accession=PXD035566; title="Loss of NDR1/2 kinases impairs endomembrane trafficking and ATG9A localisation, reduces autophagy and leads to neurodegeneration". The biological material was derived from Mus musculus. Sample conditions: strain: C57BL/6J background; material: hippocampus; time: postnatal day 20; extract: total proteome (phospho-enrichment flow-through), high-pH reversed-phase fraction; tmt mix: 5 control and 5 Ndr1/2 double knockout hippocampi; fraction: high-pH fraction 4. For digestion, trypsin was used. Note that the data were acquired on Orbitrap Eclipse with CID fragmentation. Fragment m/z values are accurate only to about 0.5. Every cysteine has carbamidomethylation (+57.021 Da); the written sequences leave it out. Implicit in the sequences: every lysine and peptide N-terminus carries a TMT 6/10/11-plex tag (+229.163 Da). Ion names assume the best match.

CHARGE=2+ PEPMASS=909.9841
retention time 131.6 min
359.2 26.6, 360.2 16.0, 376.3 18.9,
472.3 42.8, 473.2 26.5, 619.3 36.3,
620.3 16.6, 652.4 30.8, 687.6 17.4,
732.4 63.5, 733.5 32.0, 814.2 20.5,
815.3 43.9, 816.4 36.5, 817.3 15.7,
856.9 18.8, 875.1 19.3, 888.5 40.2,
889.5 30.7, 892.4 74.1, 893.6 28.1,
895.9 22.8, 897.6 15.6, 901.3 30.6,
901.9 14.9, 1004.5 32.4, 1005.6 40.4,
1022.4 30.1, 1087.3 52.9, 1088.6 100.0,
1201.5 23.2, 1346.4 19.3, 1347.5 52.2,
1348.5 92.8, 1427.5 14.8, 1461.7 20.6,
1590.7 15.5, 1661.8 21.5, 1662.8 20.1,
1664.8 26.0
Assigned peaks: y9 (1087.3); y11 +FL (1347.5); b2 +LE (472.3); y5 or b3 (619.3); y6 or b4 (732.4); precursor-H2O++ (901.3); precursor-NH3++ (901.9)
Top hit: LEFLPEEIGQMQR
Est. probability: 0.90
Modified residues: only the fixed ones; Molecular formula: C78[13C]4H132N19[15N]O24S; Calculated monoisotopic mass: 1817.9549 Da; Share of listed intensity explained: 23%; Bonds covered: 2 of 12; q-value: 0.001; From protein: Leucine-rich repeat-containing protein 7 (Lrrc7, Q80TE7); Species: Mus musculus; Observed mass: 1817.954 Da; Residues the ladder does not order: L1-E2, F3-L4, P5-R13